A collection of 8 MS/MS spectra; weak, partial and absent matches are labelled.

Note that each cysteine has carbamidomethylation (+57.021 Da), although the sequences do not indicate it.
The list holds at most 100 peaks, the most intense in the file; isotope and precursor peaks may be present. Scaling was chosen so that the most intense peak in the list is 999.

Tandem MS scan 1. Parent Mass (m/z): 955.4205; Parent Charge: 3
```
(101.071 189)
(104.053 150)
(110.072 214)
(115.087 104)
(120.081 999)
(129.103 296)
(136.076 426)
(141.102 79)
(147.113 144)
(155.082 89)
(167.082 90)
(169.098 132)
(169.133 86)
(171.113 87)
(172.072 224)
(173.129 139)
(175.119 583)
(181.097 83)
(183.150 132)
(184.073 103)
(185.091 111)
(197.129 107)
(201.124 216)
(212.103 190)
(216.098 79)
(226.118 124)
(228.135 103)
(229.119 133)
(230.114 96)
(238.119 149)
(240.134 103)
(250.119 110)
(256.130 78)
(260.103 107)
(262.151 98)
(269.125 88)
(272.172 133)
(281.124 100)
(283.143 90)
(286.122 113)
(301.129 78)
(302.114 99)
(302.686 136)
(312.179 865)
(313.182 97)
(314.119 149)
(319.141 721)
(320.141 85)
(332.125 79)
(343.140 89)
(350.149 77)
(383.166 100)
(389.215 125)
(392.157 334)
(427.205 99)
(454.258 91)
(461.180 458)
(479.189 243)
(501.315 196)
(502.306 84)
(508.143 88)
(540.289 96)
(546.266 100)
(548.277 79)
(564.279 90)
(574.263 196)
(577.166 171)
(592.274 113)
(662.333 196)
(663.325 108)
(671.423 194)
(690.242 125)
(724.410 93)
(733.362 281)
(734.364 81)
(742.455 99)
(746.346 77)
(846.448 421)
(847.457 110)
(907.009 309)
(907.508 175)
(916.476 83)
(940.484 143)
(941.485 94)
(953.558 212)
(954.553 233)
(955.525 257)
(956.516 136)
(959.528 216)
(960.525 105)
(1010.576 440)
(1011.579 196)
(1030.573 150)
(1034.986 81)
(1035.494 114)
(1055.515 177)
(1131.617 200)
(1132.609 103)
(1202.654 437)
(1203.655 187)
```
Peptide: NGFYSQPGNNFSNTS[Phospho]IDSEALLDHR selected as M+1 (45%); alternatively NGFYSQPGNNFS[Phospho]NTSIDSEALLDHR selected as M+1 (20%); alternatively NGFYSQPGNNFSNT[Phospho]SIDSEALLDHR selected as M+1 (20%)
Localization is not certain.
Protein's organism: Neurospora crassa
Ions assigned, taking the likeliest candidate: 175.119 = y1, 312.179 = y2, 427.205 = y3, 540.289 = y4, 724.410 = y6, 940.484 = y8, 1055.515 = y9, 172.072 = b2, 319.141 = b3, 1034.986 = y19-H3PO4^2, 301.129 = b3-H2O, 302.114 = b3-NH3, 269.125 = PGN internal, 383.166 = PGNN internal, 101.071 = immonium Q, 110.072 = immonium H, 120.081 = immonium F, 136.076 = immonium Y, 313.182 = y2 isotope, 320.141 = b3 isotope, 941.485 = y8 isotope, 1035.494 = y19-H3PO4^2 isotope

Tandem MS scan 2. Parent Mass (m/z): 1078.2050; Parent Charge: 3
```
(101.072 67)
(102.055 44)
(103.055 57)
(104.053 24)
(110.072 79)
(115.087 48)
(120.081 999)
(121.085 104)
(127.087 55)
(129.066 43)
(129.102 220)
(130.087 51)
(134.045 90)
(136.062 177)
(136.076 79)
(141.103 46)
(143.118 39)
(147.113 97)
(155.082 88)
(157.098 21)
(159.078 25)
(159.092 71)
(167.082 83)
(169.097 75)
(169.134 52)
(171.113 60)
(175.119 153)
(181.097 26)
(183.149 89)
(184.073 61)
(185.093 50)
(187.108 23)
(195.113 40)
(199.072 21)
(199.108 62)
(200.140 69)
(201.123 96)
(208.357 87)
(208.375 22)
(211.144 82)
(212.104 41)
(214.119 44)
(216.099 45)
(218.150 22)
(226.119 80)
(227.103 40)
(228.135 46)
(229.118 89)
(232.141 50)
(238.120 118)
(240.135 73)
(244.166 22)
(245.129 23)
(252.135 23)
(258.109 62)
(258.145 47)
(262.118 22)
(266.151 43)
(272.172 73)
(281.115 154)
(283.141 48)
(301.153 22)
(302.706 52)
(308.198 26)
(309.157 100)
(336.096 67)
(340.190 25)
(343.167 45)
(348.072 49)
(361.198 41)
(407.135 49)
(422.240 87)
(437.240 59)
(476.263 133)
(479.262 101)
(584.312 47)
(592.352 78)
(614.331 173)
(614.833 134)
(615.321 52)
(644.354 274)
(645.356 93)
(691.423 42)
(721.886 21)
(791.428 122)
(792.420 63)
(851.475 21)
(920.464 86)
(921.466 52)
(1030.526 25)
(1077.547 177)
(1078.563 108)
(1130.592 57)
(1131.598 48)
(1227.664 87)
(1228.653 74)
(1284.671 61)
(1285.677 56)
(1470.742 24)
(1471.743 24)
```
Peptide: S[Phospho]PAALGIVAQSSNTGVNIDAGPPIEFPAPFGR selected as M+2 (95%)
Formula: C141H221N38O47P
Calculated monoisotopic mass: 3229.5809 Da
Explained intensity: 70%
Bonds covered: 13 of 31
Protein's organism: Neurospora crassa
Ions assigned: 175.119 = y1, 232.141 = y2, 476.263 = y4, 644.354 = y6, 791.428 = y7, 920.464 = y8, 1130.592 = y10, 1227.664 = y11, 614.331 = y11^2, 1284.671 = y12, 1470.742 = y14, 792.420 = y15^2, 336.096 = b3, 407.135 = b4, 361.198 = y3-H2O, 167.082 = b2-H3PO4, 238.120 = b3-H3PO4, 309.157 = b4-H3PO4, 422.240 = b5-H3PO4, 479.262 = b6-H3PO4, 592.352 = b7-H3PO4, 691.423 = b8-H3PO4, 127.087 = GP-CO internal, 129.066 = AG internal, 129.102 = GV-CO internal, 141.103 = PA-CO internal, 143.118 = LG-CO internal, 155.082 = GP internal, 157.098 = GV internal, 159.078 = TG internal, 169.097 = PA internal, 171.113 = LG internal, 183.149 = PI-CO internal, 195.113 = PP internal, 200.140 = NI-CO internal, 201.123 = ID-CO internal, 211.144 = PI internal, 214.119 = VN internal, 216.099 = QS internal, 226.119 = AGP internal, 228.135 = NI internal, 229.118 = ID internal, 240.135 = PAA internal, 245.129 = FP internal, 252.135 = GPP internal, 258.145 = TGV internal, 266.151 = PAP internal, 308.198 = PPI internal, 340.190 = PIE internal, 437.240 = PPIE internal, 584.312 = PPIEF internal, 101.072 = immonium Q, 102.055 = immonium E, 120.081 = immonium F, 121.085 = immonium F isotope, 614.833 = y11^2 isotope, 645.356 = y6 isotope, 921.466 = y8 isotope, 1131.598 = y10 isotope, 1285.677 = y12 isotope, 1471.743 = y14 isotope

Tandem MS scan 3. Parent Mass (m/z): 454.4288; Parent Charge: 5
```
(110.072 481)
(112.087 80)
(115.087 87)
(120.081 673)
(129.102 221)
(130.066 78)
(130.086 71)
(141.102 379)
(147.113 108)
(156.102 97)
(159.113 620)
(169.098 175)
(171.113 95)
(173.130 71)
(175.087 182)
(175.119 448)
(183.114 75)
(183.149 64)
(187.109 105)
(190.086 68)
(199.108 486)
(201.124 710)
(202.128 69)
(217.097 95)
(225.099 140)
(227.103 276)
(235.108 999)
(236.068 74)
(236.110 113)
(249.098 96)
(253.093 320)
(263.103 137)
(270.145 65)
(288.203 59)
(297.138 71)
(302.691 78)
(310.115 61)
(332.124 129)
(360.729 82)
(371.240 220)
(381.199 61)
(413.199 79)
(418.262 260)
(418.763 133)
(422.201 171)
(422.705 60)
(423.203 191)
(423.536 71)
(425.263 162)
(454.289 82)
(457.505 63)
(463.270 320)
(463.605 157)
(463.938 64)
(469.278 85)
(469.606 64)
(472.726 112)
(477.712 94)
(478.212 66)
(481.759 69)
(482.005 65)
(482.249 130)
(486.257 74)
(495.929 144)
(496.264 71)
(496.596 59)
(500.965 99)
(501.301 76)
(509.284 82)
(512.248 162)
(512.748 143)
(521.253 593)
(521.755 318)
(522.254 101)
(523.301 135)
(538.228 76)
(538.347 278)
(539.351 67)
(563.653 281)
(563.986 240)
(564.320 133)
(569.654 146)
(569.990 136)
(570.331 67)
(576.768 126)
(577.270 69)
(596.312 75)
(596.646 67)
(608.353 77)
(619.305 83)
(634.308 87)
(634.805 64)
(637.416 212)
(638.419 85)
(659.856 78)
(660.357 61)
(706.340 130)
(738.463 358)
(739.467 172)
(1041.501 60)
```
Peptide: DIDHGMISVRPPSRPAS[Phospho]PVR selected as M+1 (55%)
Ions assigned: 175.119 = y1, 371.240 = y3, 706.340 = y6, 495.929 = y13^3, 596.312 = y16^3, 538.228 = b5, 608.353 = y6-H3PO4, 423.203 = y7-NH3^2, 523.301 = y10-H3PO4^2, 201.124 = a2, 110.072 = immonium H, 112.087 = immonium R-NH3, 202.128 = a2 isotope, 496.264 = y13^3 isotope, 496.596 = y13^3 2nd isotope, 596.646 = y16^3 isotope

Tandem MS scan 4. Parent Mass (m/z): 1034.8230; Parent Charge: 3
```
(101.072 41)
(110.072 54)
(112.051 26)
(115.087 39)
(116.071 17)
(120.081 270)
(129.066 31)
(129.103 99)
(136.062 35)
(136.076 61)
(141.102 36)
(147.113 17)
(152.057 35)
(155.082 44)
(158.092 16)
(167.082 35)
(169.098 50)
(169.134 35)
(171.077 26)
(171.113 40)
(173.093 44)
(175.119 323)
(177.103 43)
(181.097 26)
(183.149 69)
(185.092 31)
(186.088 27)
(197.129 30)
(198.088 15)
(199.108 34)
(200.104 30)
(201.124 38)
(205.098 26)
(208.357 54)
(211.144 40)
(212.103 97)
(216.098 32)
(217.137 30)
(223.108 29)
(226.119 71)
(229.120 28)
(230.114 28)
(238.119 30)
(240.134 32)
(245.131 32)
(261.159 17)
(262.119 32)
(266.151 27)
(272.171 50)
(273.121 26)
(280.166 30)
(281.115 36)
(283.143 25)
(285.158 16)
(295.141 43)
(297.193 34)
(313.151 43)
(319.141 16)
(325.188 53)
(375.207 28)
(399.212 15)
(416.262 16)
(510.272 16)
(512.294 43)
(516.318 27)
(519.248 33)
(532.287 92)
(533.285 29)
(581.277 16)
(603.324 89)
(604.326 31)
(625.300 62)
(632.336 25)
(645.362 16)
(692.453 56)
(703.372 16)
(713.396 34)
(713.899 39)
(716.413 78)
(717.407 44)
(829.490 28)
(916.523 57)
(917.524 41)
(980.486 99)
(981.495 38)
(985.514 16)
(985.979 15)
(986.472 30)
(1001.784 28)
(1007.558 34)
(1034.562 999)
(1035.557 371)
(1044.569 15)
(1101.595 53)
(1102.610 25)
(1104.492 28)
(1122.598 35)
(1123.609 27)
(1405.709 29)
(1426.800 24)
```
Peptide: GFGFNYSTYSS[Phospho]PVSTPGGLGQSLLAGSVNR selected as M+2 (20%); alternatively GFGFNYS[Phospho]TYSSPVSTPGGLGQSLLAGSVNR selected as M+2 (15%); alternatively GFGFNYSTYSSPVST[Phospho]PGGLGQSLLAGSVNR selected as M+2 (15%); alternatively GFGFNY[Phospho]STYSSPVSTPGGLGQSLLAGSVNR selected as M+2 (10%)
Localization is not certain.
Ions assigned, taking the likeliest candidate: 175.119 = y1, 532.287 = y5, 603.324 = y6, 716.413 = y7, 829.490 = y8, 916.523 = y9, 1044.569 = y10, 1101.595 = y11, 713.396 = y15^2, 205.098 = b2, 262.119 = b3, 158.092 = y1-NH3, 980.486 = y20-NH3^2, 177.103 = a2, 198.088 = AGS-H2O internal, 212.103 = PGG internal, 216.098 = AGS internal, 273.121 = GQS internal, 285.158 = GGLG internal, 313.151 = TPGG internal, 319.141 = GFN internal, 325.188 = PGGL internal, 510.272 = PGGLGQ internal, 101.072 = immonium Q, 120.081 = immonium F, 136.076 = immonium Y, 604.326 = y6 isotope, 713.899 = y15^2 isotope, 917.524 = y9 isotope

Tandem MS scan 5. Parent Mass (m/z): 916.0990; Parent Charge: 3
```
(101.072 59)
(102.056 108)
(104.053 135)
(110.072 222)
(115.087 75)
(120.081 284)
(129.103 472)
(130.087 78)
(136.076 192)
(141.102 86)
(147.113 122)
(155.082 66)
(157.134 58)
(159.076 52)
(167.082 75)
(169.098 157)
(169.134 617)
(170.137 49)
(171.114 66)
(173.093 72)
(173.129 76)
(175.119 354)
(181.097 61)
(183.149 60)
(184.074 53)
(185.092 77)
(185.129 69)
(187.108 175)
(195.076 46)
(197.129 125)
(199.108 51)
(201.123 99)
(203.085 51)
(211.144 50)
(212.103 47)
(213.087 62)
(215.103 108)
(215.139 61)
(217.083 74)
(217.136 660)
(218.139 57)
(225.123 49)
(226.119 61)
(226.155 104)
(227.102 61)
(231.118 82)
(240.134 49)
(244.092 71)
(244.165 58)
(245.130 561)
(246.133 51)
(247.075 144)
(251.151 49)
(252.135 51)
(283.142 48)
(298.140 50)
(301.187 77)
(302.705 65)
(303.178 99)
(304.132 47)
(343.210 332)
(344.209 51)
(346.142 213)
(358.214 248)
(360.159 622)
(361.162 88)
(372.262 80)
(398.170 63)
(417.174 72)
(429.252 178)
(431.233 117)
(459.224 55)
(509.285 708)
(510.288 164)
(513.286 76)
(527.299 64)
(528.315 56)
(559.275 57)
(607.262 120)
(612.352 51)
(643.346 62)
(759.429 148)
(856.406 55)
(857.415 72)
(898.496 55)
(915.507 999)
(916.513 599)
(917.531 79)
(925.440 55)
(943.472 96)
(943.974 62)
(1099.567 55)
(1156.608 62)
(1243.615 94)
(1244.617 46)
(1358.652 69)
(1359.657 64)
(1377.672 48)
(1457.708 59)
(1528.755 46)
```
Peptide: LMDVMATPFLAVDSGPQDHLPS[Phospho]PAR selected as M+1 (99%)
Formula: C117H186N31O39PS2
Calculated monoisotopic mass: 2744.2703 Da
Explained intensity: 59%
Bonds covered: 7 of 24
Protein's organism: Neurospora crassa
Ions assigned: 175.119 = y1, 343.210 = y3, 607.262 = y5, 304.132 = y5^2, 857.415 = y7, 245.130 = b2, 360.159 = b3, 459.224 = b4, 509.285 = y5-H3PO4, 759.429 = y7-H3PO4, 1099.567 = y10-H3PO4, 1156.608 = y11-H3PO4, 1243.615 = y12-H3PO4, 1358.652 = y13-H3PO4, 1457.708 = y14-H3PO4, 1528.755 = y15-H3PO4, 943.472 = y18-H3PO4^2, 217.136 = a2, 431.233 = a4, 141.102 = PA-CO internal, 155.082 = GP internal, 157.134 = LA-CO internal, 169.098 = PA internal, 171.114 = AV internal, 173.093 = AT internal, 181.097 = TP-H2O internal, 183.149 = LP-CO internal, 185.129 = LA internal, 187.108 = DV-CO internal, 199.108 = TP internal, 203.085 = MA internal, 211.144 = LP internal, 215.103 = DV internal, 226.119 = PQ internal, 231.118 = VM internal, 244.092 = QD internal, 247.075 = MD internal, 251.151 = HL internal, 283.142 = GPQ internal, 346.142 = MDV internal, 358.214 = PFL internal, 398.170 = GPQD internal, 429.252 = PFLA internal, 528.315 = PFLAV internal, 643.346 = PFLAVD internal, 101.072 = immonium Q, 104.053 = immonium M, 110.072 = immonium H, 120.081 = immonium F, 218.139 = a2 isotope, 246.133 = b2 isotope, 361.162 = b3 isotope, 510.288 = y5-H3PO4 isotope, 943.974 = y18-H3PO4^2 isotope, 1244.617 = y12-H3PO4 isotope, 1359.657 = y13-H3PO4 isotope

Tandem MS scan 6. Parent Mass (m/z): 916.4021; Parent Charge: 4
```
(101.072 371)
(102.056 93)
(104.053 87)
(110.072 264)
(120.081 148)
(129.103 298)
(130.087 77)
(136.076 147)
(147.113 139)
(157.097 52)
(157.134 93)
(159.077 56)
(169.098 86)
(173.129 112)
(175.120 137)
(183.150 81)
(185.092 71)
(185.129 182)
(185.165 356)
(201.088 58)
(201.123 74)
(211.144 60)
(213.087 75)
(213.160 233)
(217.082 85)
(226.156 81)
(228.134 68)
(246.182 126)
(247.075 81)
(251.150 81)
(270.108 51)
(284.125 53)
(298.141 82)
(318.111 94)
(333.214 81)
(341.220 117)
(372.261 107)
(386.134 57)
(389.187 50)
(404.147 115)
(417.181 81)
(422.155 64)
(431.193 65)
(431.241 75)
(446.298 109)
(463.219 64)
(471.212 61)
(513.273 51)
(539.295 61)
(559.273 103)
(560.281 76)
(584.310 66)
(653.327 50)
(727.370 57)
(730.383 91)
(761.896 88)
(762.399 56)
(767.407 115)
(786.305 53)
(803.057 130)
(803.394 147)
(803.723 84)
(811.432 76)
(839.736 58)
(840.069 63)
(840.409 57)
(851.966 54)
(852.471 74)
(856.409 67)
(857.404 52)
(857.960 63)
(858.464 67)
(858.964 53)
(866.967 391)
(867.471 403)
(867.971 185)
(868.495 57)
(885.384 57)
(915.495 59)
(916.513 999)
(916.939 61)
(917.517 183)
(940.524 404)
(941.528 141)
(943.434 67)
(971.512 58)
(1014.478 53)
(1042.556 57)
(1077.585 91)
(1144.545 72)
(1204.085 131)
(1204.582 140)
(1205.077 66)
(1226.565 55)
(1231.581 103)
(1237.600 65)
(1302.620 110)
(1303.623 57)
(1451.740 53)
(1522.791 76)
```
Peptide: KATEEPAESAETVDTMDTTADADAAAAS[Phospho]SDEKPKK selected as M+1 (25%); alternatively KATEEPAESAETVDTMDTTADADAAAASS[Phospho]DEKPKK selected as M+1 (25%)
Localization is not certain.
Ions assigned, taking the likeliest candidate: 147.113 = y1, 372.261 = y3, 559.273 = b5, 727.370 = b7, 856.409 = b8, 943.434 = b9, 1014.478 = b10, 129.103 = y1-H2O, 130.087 = y1-NH3, 971.512 = y9-H3PO4, 1042.556 = y10-H3PO4, 463.219 = b9-H2O^2, 1226.565 = b12-H2O, 102.056 = immonium E, 104.053 = immonium M, 560.281 = b5 isotope

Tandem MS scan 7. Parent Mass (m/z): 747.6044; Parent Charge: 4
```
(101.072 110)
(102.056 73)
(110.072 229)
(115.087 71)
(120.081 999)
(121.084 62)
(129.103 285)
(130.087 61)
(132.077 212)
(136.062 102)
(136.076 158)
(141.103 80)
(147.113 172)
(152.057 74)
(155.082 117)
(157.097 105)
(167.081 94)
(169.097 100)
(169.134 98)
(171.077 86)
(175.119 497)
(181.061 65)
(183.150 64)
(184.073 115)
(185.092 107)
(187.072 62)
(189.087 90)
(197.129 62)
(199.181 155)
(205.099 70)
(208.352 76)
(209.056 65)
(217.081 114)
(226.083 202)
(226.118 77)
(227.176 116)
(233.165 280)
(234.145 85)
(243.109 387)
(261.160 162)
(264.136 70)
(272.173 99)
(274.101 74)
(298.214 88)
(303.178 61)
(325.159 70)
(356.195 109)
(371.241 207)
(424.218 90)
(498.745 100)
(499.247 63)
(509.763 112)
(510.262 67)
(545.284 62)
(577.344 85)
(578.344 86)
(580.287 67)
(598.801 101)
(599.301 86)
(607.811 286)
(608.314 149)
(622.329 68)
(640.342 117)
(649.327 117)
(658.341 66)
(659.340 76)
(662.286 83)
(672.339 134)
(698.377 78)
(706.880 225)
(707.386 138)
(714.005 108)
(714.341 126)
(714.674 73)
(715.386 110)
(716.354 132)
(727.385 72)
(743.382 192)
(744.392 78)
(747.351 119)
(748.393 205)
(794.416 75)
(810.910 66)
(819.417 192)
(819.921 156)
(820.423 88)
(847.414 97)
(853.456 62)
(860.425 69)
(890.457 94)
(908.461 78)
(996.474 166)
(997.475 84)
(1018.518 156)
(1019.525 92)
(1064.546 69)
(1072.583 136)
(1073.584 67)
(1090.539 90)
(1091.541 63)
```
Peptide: RVNSSQAFS[Phospho]NSNTTPTSSTRPSLDVPR selected as M+1 (45%); alternatively RVNSSQAFSNSNTT[Phospho]PTSSTRPSLDVPR selected as M+1 (15%); alternatively RVNSSQAFSNS[Phospho]NTTPTSSTRPSLDVPR selected as M+1 (10%); alternatively RVNSSQAFS[Phospho]N[Deamidated]SNTTPTSSTRPSLDVPR (10%)
Ions assigned, taking the likeliest candidate: 175.119 = y1, 272.173 = y2, 371.241 = y3, 706.880 = y13^2, 908.461 = y17^2, 672.339 = b6, 743.382 = b7, 890.457 = b8, 698.377 = y13-NH3^2, 120.081 = b2-NH3^2, 264.136 = b5-NH3^2, 715.386 = a7, 101.072 = immonium Q, 707.386 = y13^2 isotope, 744.392 = b7 isotope

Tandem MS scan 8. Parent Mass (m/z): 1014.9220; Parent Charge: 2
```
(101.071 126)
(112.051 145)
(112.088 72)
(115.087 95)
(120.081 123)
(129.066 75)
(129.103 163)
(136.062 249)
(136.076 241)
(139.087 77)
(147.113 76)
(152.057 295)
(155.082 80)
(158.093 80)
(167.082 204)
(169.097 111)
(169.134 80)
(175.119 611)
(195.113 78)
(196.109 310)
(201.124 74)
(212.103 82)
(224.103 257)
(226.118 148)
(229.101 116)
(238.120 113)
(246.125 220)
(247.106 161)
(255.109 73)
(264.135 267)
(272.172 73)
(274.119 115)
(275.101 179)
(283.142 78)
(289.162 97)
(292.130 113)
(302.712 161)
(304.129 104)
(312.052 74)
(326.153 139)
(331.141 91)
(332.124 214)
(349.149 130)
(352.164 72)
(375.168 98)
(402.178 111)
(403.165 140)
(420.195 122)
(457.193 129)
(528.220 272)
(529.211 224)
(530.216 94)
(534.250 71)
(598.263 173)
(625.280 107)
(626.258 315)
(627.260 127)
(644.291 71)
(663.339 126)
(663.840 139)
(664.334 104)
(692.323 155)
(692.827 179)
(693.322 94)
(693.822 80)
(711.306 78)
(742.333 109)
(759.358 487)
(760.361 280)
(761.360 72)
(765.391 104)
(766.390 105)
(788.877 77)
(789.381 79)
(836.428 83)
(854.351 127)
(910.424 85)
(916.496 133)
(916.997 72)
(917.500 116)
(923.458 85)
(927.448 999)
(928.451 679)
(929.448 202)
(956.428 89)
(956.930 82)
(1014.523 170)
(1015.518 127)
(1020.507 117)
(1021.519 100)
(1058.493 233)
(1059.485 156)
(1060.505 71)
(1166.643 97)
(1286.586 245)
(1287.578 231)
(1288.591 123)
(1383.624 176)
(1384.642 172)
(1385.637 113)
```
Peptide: QYGAGS[Phospho]PPMMPAPQNMNR selected as M+2 (99%)
Formula: C81H128N25O28PS3
Calculated monoisotopic mass: 2025.8260 Da
Explained intensity: 44%
Bonds covered: 11 of 17
Protein's organism: Neurospora crassa
Ions assigned: 175.119 = y1, 289.162 = y2, 534.250 = y4, 759.358 = y6, 927.448 = y8, 1058.493 = y9, 1286.586 = y11, 1383.624 = y12, 692.323 = y12^2, 292.130 = b2, 349.149 = b3, 420.195 = b4, 158.093 = y1-NH3, 742.333 = y6-NH3, 910.424 = y8-NH3, 274.119 = b2-H2O, 275.101 = b2-NH3, 331.141 = b3-H2O, 332.124 = b3-NH3, 402.178 = b4-H2O, 403.165 = b4-NH3, 101.071 = a1, 264.135 = a2, 326.153 = PPM internal, 457.193 = PPMM internal, 112.088 = immonium R-NH3, 136.076 = immonium Y, 692.827 = y12^2 isotope, 760.361 = y6 isotope, 761.360 = y6 2nd isotope, 928.451 = y8 isotope, 929.448 = y8 2nd isotope

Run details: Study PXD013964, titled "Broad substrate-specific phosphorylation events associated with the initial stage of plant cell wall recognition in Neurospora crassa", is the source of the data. Sample from Neurospora crassa. The protease here was trypsin. Spectra were acquired on Q Exactive.